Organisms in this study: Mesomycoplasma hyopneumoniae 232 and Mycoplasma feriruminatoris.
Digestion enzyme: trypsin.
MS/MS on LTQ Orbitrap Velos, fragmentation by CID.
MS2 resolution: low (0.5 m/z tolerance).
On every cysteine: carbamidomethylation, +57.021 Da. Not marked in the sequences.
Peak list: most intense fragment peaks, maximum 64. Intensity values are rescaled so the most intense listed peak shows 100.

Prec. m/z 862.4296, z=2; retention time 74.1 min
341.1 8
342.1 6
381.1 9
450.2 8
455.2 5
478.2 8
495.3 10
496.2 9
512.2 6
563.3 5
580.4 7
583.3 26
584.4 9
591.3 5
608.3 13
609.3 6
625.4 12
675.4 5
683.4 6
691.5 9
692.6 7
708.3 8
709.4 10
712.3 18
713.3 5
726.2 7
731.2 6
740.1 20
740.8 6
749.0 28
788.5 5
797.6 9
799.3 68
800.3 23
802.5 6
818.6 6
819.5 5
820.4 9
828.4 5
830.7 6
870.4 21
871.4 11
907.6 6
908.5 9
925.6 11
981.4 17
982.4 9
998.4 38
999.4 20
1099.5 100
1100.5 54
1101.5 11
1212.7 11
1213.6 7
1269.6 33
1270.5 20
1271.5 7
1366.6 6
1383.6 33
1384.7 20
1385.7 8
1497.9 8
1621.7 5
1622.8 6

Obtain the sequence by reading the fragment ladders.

Neutral mass 1722.845 Da (precursor m/z 862.4296, 2+).

y series | from C-terminus | start H2O + H+ (19.018):
y? 381.1: +362.1 = an open gap
y? 496.2: +115.1 = D
y? 583.3: +87.1 = S
y? 712.3: +129.0 = E
y? 799.3: +87.0 = S
y? 870.4: +71.1 = A
y? 998.4: +128.0 = K/Q
y? 1099.5: +101.1 = T
y? 1212.7: +113.2 = L/I
y? 1269.6: +56.9 = G
y? 1383.6: +114.0 = N
What is left from the last y ion to MH+: 340.3 = an open gap

b ladder, read from the N-terminal end, beginning with a proton (1.007):
b? 341.1: +340.1 = an open gap
b? 455.2: +114.1 = N
b? 512.2: +57.0 = G
b? 625.4: +113.2 = L/I
b? 925.6: +300.2 = a gap that fits H + Y, or N + W (order open)

These singly charged ions give only part of the sequence: {340.1}NGLT(K/Q)ASESD{362.1}. Leu and Ile weigh the same, so both are written L.

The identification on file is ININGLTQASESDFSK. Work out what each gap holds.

- INI: calculated 340.211, observed 340.1
- FSK: calculated 362.195, observed 362.1
The peptide's calculated mass is 1722.842 Da.

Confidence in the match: very strong, 99%
Assignments: b3 (341.1), y3 (381.1), b4 (455.2), y4-18 (478.2), b5-17 (495.3), y4 (496.2), b5 (512.2), y5 (583.3), y5 M+1 (584.4), b6-17 (608.3), b6-17 M+1 (609.3), b6 (625.4), y13-18^2+ (683.4), b7-18 (708.3), b7-17 (709.4), y6 (712.3), y6 M+1 (713.3), y14-18^2+ (740.1), y14^2+ (749.0), y7 (799.3), y7 M+1 (800.3), y8 (870.4), y8 M+1 (871.4), b9-18 (907.6), b9-17 (908.5), b9 (925.6), y9-17 (981.4), y9-17 M+1 (982.4), y9 (998.4), y9 M+1 (999.4), y10 (1099.5), y10 M+1 (1100.5), y11 (1212.7), y11 M+1 (1213.6), y12 (1269.6), y12 M+1 (1270.5), y13-17 (1366.6), y13 (1383.6), y13 M+1 (1384.7)